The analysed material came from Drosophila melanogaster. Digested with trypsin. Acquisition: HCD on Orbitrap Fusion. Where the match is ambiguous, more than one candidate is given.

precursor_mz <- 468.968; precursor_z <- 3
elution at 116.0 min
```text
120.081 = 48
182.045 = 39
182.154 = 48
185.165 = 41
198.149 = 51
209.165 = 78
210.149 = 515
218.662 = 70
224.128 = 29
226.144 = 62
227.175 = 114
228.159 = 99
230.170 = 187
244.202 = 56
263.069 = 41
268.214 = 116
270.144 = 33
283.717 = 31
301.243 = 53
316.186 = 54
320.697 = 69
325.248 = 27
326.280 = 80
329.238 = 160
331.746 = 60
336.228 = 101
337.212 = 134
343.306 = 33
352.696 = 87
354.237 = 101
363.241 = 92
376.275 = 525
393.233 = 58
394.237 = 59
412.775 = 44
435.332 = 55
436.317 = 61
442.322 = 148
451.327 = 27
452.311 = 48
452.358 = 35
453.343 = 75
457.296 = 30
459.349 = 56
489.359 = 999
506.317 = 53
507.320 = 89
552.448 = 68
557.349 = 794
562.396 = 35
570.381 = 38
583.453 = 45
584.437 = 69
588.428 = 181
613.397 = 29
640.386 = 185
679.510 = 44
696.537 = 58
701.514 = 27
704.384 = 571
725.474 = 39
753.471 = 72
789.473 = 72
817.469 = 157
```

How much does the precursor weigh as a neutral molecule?
Multiplying (m/z − 1.00728) by 3 gives a neutral mass of 1403.882 Da.

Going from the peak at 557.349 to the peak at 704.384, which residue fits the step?
The gap equals 147.035 and corresponds to methionine (M) with oxidation, which has a residue mass of 147.035.

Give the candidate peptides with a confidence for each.
(tmt)-VIDM(ox)LVIK(tmt)
Probability: 99%
Other possibilities: none close

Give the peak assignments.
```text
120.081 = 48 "unassigned"
182.045 = 39 "unassigned"
182.154 = 48 "unassigned"
185.165 = 41 "unassigned"
198.149 = 51 "unassigned"
209.165 = 78 "unassigned"
210.149 = 515 "unassigned"
218.662 = 70 "unassigned"
224.128 = 29 "unassigned"
226.144 = 62 "unassigned"
227.175 = 114 "unassigned"
228.159 = 99 "unassigned"
230.170 = 187 "whole tag"
244.202 = 56 "unassigned"
263.069 = 41 "internal DM(ox)"
268.214 = 116 "unassigned"
270.144 = 33 "unassigned"
283.717 = 31 "unassigned"
301.243 = 53 "a(1)"
316.186 = 54 "unassigned"
320.697 = 69 "unassigned"
325.248 = 27 "unassigned"
326.280 = 80 "unassigned"
329.238 = 160 "b(1)"
331.746 = 60 "unassigned"
336.228 = 101 "unassigned"
337.212 = 134 "unassigned"
343.306 = 33 "unassigned"
352.696 = 87 "unassigned"
354.237 = 101 "unassigned"
363.241 = 92 "unassigned"
376.275 = 525 "y(1)"
393.233 = 58 "unassigned"
394.237 = 59 "unassigned"
412.775 = 44 "unassigned"
435.332 = 55 "unassigned"
436.317 = 61 "unassigned"
442.322 = 148 "b(2)"
451.327 = 27 "unassigned"
452.311 = 48 "unassigned"
452.358 = 35 "unassigned"
453.343 = 75 "unassigned"
457.296 = 30 "unassigned"
459.349 = 56 "unassigned"
489.359 = 999 "y(2)"
506.317 = 53 "unassigned"
507.320 = 89 "unassigned"
552.448 = 68 "unassigned"
557.349 = 794 "b(3)"
562.396 = 35 "unassigned"
570.381 = 38 "unassigned"
583.453 = 45 "unassigned"
584.437 = 69 "unassigned"
588.428 = 181 "y(3)"
613.397 = 29 "unassigned"
640.386 = 185 "b(4)-CH4SO"
679.510 = 44 "unassigned"
696.537 = 58 "unassigned"
701.514 = 27 "y(4)"
704.384 = 571 "b(4)"
725.474 = 39 "unassigned"
753.471 = 72 "b(5)-CH4SO"
789.473 = 72 "a(5)"
817.469 = 157 "b(5)"
```

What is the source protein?
NADH dehydrogenase [ubiquinone] 1 alpha subcomplex subunit 6 (ND-B14, Q7JZK1), residues 75 to 82.

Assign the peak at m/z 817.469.
Ion: b(5). m/z: 817.469. Corresponds to the first 5 residues (VIDML), charge 1+.

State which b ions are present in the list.
b1, b2, b3, b4 and b5.

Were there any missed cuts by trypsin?
Count: 0.